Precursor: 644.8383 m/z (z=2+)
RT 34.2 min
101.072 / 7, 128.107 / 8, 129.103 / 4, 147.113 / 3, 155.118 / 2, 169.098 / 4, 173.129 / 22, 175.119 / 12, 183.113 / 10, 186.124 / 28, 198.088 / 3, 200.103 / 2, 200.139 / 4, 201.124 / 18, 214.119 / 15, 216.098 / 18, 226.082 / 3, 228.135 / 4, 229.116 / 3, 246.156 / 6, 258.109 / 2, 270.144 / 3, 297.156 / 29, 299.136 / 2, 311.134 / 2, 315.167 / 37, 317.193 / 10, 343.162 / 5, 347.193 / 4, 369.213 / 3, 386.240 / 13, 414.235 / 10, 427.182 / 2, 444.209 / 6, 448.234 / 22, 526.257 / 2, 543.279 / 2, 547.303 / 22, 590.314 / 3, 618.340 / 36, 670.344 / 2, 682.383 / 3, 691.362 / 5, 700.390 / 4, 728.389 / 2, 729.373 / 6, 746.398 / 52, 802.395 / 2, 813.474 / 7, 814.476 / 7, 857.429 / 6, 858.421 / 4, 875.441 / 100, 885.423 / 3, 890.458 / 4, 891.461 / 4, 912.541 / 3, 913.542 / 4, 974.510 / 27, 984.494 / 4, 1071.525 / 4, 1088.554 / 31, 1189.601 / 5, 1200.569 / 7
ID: VTNVEQAVMAAR (prob. 99%)
Modified residues: none
Monoisotopic mass: 1287.6605 Da
Precursor mass error: +1.2 ppm
Cleavages seen: 11 of 11
From protein: Pyridoxal kinase PdxY (pdxY, Q7N3W7)
Position in protein: 157-168
Species: Photorhabdus laumondii
Order not fixed by the main ion series: none
Peak annotations: 101.072 Imm-Q | 173.129 a2 | 175.119 y1 | 183.113 b2-H2O | 186.124 int. NV-CO | 198.088 int. TN-H2O | 200.103 int. QA | 201.124 b2 | 214.119 int. NV | 216.098 int. TN | 229.116 int. VE | 246.156 y2 | 258.109 int. EQ | 297.156 b3-H2O | 315.167 b3 | 317.193 y3 | 343.162 int. NVE | 386.240 a4 | 414.235 b4 | 444.209 int. TNVE | 448.234 y4 | 526.257 b5-NH3 | 543.279 b5 | 547.303 y5 | 618.340 y6 | 729.373 y7-NH3 | 746.398 y7 | 857.429 y8-H2O | 858.421 y8-NH3 | 875.441 y8 | 974.510 y9 | 1071.525 y10-NH3 | 1088.554 y10 | 1189.601 y11
Probable second peptide in the scan: KLIDETIVQAQTSGVAEK [z=3] - 147.113 y1 | 347.193 y3 | 590.314 y6 | 691.362 y7 | 700.390 b6 | 813.474 b7 | 890.458 y9 | 912.541 b8

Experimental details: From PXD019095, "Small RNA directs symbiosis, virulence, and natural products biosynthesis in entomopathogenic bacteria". The sample was sourced from Photorhabdus laumondii. Digestion: trypsin. For these measurements the instrument was Q Exactive.